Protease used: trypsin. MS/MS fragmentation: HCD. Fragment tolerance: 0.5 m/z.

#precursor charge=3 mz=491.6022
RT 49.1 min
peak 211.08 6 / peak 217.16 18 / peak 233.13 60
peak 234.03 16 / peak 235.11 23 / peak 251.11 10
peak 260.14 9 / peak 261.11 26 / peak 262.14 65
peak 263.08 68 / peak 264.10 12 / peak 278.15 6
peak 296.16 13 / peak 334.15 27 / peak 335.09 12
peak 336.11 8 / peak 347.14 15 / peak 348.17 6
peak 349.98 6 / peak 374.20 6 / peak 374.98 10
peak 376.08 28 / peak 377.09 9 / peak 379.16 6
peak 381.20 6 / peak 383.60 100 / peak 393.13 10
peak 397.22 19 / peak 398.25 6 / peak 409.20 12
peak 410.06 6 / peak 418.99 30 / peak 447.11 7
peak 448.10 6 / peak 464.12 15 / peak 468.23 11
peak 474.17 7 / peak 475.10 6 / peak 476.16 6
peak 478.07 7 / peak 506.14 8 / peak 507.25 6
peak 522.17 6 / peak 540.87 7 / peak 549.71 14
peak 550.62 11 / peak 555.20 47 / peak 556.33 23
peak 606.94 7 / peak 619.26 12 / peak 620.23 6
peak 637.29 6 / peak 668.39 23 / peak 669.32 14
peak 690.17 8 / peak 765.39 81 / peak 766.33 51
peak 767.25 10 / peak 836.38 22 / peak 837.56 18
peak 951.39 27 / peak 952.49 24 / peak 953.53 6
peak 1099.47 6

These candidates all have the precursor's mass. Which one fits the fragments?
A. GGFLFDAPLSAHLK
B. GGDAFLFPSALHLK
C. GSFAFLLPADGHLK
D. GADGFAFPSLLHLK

Choose A, GGFLFDAPLSAHLK.

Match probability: 99%
Fragment assignments: y(2) at 260.14, b(3) at 262.14, y(5)^2 at 278.15, a(4) at 347.14, y(7)-H2O^2 at 374.20, b(4) or y(7)-NH3^2 at 374.98, y(3)-H2O at 379.16, y(7)^2 at 383.60, y(3) at 397.22, y(3) isotope at 398.25, y(8)^2 at 418.99, y(4) at 468.23, y(9)^2 at 476.16, b(5) at 522.17, y(10)-H2O^2 at 540.87, y(10)^2 at 549.71, y(5) at 555.20, y(5) isotope at 556.33, b(6)-H2O at 619.26, b(6)-H2O isotope at 620.23, b(6) at 637.29, y(6) at 668.39, b(7)-H2O at 690.17, y(7) at 765.39, y(7) isotope at 766.33, y(8) at 836.38, y(9) at 951.39